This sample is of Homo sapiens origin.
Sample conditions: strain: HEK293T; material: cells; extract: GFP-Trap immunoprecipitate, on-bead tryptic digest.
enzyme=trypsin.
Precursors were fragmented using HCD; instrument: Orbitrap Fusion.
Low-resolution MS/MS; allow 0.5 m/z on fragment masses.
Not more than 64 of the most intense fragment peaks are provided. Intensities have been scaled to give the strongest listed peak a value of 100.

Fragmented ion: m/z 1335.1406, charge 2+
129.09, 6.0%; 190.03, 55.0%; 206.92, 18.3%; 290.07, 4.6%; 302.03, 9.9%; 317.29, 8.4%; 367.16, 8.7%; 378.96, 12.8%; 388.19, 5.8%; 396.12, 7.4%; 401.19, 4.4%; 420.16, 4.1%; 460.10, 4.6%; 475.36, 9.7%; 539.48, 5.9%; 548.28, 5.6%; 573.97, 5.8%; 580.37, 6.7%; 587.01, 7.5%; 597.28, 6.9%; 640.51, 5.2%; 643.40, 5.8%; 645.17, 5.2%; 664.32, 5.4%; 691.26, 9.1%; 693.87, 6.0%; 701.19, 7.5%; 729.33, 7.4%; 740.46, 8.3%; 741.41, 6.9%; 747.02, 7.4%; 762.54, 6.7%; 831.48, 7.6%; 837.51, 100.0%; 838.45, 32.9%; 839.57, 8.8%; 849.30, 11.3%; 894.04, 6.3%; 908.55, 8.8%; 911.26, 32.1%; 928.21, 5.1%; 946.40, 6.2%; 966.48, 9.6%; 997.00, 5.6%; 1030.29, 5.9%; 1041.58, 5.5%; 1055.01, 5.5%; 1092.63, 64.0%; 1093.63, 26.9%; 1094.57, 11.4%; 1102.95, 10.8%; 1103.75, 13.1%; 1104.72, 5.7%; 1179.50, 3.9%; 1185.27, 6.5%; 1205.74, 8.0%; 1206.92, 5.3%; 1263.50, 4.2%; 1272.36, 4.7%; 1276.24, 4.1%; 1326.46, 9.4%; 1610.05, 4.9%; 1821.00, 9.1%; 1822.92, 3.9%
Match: WDYPEGTPN[Deamidated]GGSTTLPSAPPPASAGLK 0.70 or something unlisted 0.30
Assignments: y1-H2O 129.09 | b2 302.03 | y3 317.29 | y4 388.19 | y5 475.36 | y7 643.40 | b5 691.26 | y8 740.46 | b7-H2O 831.48 | y9 837.51 | y9 isotope 838.45 | b7 849.30 | y10 908.55 | y20++ 911.26 | b8 946.40 | y12 1092.63 | y12 isotope 1093.63 | y24++ 1102.95 | y13 1205.74 | y13 isotope 1206.92 | parent-H2O++ 1326.46 | y20 1821.00